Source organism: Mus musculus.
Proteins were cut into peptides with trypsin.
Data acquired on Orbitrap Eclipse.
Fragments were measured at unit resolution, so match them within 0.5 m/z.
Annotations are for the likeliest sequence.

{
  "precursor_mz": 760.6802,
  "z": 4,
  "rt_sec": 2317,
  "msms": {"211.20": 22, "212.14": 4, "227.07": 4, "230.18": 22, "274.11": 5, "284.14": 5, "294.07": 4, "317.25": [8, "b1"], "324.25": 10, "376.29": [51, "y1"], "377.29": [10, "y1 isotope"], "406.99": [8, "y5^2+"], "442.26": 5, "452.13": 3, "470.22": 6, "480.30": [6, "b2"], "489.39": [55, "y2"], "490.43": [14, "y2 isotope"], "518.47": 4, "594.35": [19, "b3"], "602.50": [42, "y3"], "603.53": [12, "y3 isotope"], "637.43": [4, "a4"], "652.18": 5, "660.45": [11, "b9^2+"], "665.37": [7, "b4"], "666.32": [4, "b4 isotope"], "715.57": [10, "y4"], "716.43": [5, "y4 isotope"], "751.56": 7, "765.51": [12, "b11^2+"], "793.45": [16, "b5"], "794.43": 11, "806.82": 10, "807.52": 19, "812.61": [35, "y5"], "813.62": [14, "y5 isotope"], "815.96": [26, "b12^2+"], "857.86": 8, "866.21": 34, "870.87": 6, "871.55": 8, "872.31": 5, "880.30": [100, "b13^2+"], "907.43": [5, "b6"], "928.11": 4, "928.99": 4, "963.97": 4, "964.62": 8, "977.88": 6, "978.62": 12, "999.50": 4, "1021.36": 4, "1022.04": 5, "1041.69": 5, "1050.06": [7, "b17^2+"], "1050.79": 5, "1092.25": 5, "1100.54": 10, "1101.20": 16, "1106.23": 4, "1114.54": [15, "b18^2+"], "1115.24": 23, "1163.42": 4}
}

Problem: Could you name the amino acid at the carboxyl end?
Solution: Lysine (K)

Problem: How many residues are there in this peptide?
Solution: The peptide has 23 residues.

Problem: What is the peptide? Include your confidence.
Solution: [TMT6plex]-SYNAQNQQRPLTQPVSGEPLLLK[TMT6plex]
Confidence: 99%

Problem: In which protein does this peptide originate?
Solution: Cell surface A33 antigen (Gpa33, Q9JKA5), residues 177 to 199.